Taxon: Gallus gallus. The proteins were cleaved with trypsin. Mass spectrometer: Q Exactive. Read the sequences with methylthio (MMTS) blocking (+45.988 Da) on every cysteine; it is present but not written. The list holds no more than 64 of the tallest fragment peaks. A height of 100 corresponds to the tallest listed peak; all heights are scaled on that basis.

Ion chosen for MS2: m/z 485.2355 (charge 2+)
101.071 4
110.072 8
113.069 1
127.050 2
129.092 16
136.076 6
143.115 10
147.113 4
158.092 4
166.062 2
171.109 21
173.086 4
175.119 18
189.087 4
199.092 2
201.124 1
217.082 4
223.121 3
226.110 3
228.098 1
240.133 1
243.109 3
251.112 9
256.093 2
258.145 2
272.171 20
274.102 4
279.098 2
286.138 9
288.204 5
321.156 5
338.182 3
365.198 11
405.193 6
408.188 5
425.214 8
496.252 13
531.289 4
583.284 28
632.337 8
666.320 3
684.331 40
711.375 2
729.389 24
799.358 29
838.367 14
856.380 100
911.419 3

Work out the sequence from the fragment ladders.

The 2+ precursor ion, m/z 485.2355, has neutral mass 968.456 Da.

y series, C-terminal residue first, counted from water plus a proton (19.018):
y1 175.119: +156.101 = R
y2 338.182: +163.063 = Y
y3 425.214: +87.032 = S
y4 496.252: +71.038 = A
y5 583.284: +87.032 = S
y6 684.331: +101.047 = T
y7 799.358: +115.027 = D
y8 856.380: +57.022 = G
What remains between the final y ion and the whole peptide (MH+)? 113.08 = L/I

The sequence assigned to this spectrum is IGDTSASYR, and its computed mass is 968.456 Da. These steps cannot tell L from I.

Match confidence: 99%
Peak identities: 136.076 [imm(Y)], 158.092 [y1-NH3], 175.119 [y1], 189.087 [internal-TS], 217.082 [internal-DT], 256.093 [internal-GDT-H2O], 258.145 [a3], 274.102 [internal-GDT], 286.138 [b3], 321.156 [y2-NH3], 338.182 [y2], 408.188 [y3-NH3], 425.214 [y3], 496.252 [y4], 583.284 [y5], 666.320 [y6-H2O], 684.331 [y6], 799.358 [y7], 838.367 [y8-H2O], 856.380 [y8]